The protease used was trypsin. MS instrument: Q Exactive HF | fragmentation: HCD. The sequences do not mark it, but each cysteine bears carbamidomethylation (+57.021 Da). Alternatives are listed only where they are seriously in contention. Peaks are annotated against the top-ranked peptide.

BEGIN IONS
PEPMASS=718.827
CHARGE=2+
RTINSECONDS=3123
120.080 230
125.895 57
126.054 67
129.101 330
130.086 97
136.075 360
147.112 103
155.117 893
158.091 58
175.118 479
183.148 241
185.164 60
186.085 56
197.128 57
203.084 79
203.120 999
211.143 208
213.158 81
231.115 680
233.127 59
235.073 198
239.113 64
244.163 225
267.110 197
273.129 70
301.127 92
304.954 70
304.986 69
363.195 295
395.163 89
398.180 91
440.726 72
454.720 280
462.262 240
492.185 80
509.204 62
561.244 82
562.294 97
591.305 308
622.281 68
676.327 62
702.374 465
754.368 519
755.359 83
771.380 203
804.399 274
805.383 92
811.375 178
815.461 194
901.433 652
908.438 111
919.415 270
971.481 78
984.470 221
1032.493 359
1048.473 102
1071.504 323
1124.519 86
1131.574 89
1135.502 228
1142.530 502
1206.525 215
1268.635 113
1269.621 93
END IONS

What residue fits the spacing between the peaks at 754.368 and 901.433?
The residue matching the gap of 147.065 is phenylalanine (F), residue mass 147.068.

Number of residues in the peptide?
The peptide has 12 residues.

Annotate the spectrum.
175.118 = y1+, 363.195 = y3+, 462.262 = y4+, 591.305 = y5+, 754.368 = y6+, 901.433 = y7+, 1048.473 = y8+, 1135.502 = y9+, 1206.525 = y10+, 231.115 = b2+, 158.091 = y1-NH3+, 984.470 = y8-CH4SO+, 1071.504 = y9-CH4SO+, 203.120 = a2+, 120.080 = imm. F, 136.075 = imm. Y

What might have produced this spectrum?
VMASM(+15.99)FYEVSTR
Reliability: secure
Runners-up: none in contention
Further peaks fit a co-eluting peptide: IPPYHYIHVLDQNSNVSR, charge 3, m/z 718.03; its peaks: 211.143 = b2+, 562.294 = y5+, 771.380 = b6+, 919.415 = y8+, 1032.493 = y9+, 1131.574 = y10+